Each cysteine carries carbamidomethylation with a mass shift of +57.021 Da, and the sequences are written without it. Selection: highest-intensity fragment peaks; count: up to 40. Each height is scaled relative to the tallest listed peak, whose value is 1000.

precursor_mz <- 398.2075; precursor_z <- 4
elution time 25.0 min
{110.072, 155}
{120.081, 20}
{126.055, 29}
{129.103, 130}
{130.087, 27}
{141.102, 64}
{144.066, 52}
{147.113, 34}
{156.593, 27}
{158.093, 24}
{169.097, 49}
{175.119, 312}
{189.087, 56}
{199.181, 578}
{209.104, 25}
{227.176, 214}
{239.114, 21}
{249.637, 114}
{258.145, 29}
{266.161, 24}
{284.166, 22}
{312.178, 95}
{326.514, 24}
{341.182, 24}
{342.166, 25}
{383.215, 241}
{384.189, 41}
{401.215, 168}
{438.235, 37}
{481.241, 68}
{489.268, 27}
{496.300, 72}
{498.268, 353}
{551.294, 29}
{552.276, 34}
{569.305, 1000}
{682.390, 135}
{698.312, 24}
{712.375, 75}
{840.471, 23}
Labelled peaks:
m/z 110.07: imm H
m/z 156.59: y2++
m/z 158.09: y1-NH3
m/z 175.12: y1
m/z 312.18: y2
Proposed peptide: QPDLSNIAVQPDHR
Estimated confidence: 60%
Measured neutral mass: 1588.801 Da

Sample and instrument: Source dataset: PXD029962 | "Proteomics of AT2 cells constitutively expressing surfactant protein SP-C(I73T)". Sampled organism(s): Mus musculus. AT2 cells isolated, proteins extracted by MPLEx, reduced, alkylated, trypsin digested, C18 desalted; nanoLC (70 cm C18) on Q Exactive HF-X, data-dependent HCD, label-free. Peptides were produced with trypsin as the protease. Fragmented using HCD.